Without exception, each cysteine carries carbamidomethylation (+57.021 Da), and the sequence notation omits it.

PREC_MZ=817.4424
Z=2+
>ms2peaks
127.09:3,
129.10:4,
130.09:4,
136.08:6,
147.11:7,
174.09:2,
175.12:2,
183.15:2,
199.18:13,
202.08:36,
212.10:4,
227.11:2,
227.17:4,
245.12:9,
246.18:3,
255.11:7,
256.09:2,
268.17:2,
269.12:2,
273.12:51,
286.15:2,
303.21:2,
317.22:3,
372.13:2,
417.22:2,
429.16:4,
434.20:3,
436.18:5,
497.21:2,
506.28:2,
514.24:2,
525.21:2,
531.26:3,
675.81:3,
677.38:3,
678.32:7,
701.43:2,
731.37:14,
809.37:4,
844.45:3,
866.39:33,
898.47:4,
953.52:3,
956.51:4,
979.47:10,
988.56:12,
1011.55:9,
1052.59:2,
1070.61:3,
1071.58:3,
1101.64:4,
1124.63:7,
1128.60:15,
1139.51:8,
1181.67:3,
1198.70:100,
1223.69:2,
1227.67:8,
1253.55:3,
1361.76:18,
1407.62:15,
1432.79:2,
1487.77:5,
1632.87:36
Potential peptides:
1. NSAYPLGMVLRDAVK, very high
Modified residues: none | Calculated mass: 1632.8658 Da | Precursor error: +2.7 ppm | Backbone bonds with an ion: 9 of 14 | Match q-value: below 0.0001 | Protein match: Small ribosomal subunit protein eS4 (rps4e, A0A060HNA0) | Protein positions: 40-54 | Measured neutral mass: 1632.870 Da
Fragment assignments:
| m/z | ion |
|---|---|
| 129.10 | y1-18 |
| 130.09 | y1-17 |
| 136.08 | Imm-Y |
| 147.11 | y1 |
| 174.09 | a2 |
| 202.08 | b2 |
| 245.12 | a3 |
| 246.18 | y2 |
| 255.11 | b3-18 |
| 256.09 | b3-17 |
| 268.17 | int PLG |
| 273.12 | b3 |
| 317.22 | y3 |
| 436.18 | b4 |
| 701.43 | y6 |
| 988.56 | y9 |
| 1101.64 | y10 |
| 1181.67 | y11-17 |
| 1198.70 | y11 |
| 1361.76 | y12 |
| 1432.79 | y13 |
| 1487.77 | b14 |

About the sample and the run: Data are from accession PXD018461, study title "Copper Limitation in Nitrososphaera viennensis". Taxonomy: Nitrososphaera viennensis EN76. Recorded for this sample: strain: EN76; material: cells; treatment: copper limitation (TETA chelator); time: 13 days; extract: TRIzol protein extract. Digestion: trypsin. Spectra from Q Exactive Plus. Fragment peaks have been charge-reduced to 1+ wherever their charge could be determined.